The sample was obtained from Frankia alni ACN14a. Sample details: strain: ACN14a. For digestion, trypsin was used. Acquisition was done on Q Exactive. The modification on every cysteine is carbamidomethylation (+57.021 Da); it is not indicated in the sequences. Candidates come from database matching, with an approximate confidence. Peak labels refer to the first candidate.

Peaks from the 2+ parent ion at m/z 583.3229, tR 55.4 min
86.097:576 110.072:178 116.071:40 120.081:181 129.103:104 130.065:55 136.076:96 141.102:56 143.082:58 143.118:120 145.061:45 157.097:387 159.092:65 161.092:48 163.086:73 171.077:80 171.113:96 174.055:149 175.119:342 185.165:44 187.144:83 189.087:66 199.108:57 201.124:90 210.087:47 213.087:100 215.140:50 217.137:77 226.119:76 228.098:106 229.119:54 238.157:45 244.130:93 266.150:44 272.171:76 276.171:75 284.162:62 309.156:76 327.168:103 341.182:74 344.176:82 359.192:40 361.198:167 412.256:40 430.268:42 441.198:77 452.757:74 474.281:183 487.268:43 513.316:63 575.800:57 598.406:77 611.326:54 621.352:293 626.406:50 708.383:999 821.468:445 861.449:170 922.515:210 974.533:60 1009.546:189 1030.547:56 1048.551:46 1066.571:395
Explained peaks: [(175.12, "y1 +R"), (361.20, "y2 +W"), (474.28, "y3 +L"), (621.35, "y4 +F"), (708.38, "y5 +S"), (821.47, "y6 +L"), (922.52, "y7 +T"), (1009.55, "y8 +S"), (1066.57, "y9 +G"), (157.10, "b2 +VG"), (244.13, "b3 +S"), (344.18, "y2-NH3"), (452.76, "y7-H2O^2+"), (1048.55, "y9-H2O"), (226.12, "b3-H2O"), (327.17, "b4-H2O"), (129.10, "a2"), (145.06, "int. GS"), (161.09, "int. ST-CO"), (171.08, "int. ST-H2O"), (187.14, "int. TL-CO"), (189.09, "int. ST"), (201.12, "int. LS"), (215.14, "int. TL"), (359.19, "int. GSTL"), (86.10, "imm L/I"), (120.08, "imm F"), (159.09, "imm W")]
Putative peptide: VGSTLSFLWR
Est. probability: 99%
Runners-up: none close
PTMs: none; Monoisotopic mass: 1164.6291 Da; Mass error: +1.8 ppm; Bonds covered: 9 of 9; Source protein: PLL-like beta propeller domain-containing protein (FRAAL2217, Q0RNM0); Taxon: Frankia alni; Observed mass: 1164.631 Da